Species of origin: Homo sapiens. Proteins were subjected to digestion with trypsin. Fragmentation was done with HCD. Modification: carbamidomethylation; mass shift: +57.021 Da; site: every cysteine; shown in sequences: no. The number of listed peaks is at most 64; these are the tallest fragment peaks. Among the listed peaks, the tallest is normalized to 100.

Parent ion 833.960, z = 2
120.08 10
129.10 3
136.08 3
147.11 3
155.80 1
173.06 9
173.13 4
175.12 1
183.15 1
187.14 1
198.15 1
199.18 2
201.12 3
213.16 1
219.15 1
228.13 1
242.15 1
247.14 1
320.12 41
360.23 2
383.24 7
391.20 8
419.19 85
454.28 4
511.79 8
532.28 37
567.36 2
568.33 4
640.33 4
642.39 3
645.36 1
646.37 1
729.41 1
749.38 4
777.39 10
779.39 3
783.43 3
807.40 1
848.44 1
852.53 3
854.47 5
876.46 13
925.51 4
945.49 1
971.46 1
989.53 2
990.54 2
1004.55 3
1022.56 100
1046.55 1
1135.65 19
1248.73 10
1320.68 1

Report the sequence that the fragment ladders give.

Precursor: m/z 833.960; charge: 2+; neutral mass: 1665.905 Da.

y fragments, read from the C-terminus, starting with one water and one proton (19.018):
y1 147.11: +128.09 = K
y3 383.24: +236.13 = possibly H + V
y4 454.28: +71.04 = A
y5 567.36: +113.08 = L/I
y7 783.43: +216.07 = possibly D + T, or E + S
y8 854.47: +71.04 = A
y9 925.51: +71.04 = A
y10 1022.56: +97.05 = P
y11 1135.65: +113.09 = L/I
y12 1248.73: +113.08 = L/I
From the last y ion to the whole peptide (MH+): 418.18 = an open gap

b series | from N-terminus | start H+ (1.007):
b? 173.06: +172.05 = possibly D + G
b? 320.12: +147.06 = F
b? 419.19: +99.07 = V
b? 532.28: +113.09 = L/I
b? 645.36: +113.08 = L/I

Together the steps give [172.05]FVLLPAA[216.07]LA[236.13]K, with each open stretch written as its mass. L = Leu or Ile.

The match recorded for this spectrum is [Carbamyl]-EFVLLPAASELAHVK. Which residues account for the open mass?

The gap of 172.05 is [Carbamyl]-E, calculated 172.048.
The gap of 216.07 is SE, calculated 216.075.
The gap of 236.13 is HV, calculated 236.127.
Peptide mass: 1665.909 Da (calculated).

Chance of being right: 99%
Ions assigned: y1 147.11; y3 383.24; y4 454.28; y5 567.36; y7 783.43; y8 854.47; y9 925.51; y10 1022.56; y10²⁺ 511.79; y11 1135.65; y11²⁺ 568.33; y12 1248.73; b1 173.06; b2 320.12; b3 419.19; b4 532.28; b5 645.36; y1-H2O 129.10; y10-H2O 1004.55; a3 391.20; internal VL 213.16; internal FV-CO 219.15; internal FV 247.14; internal FVL 360.23; imm. F 120.08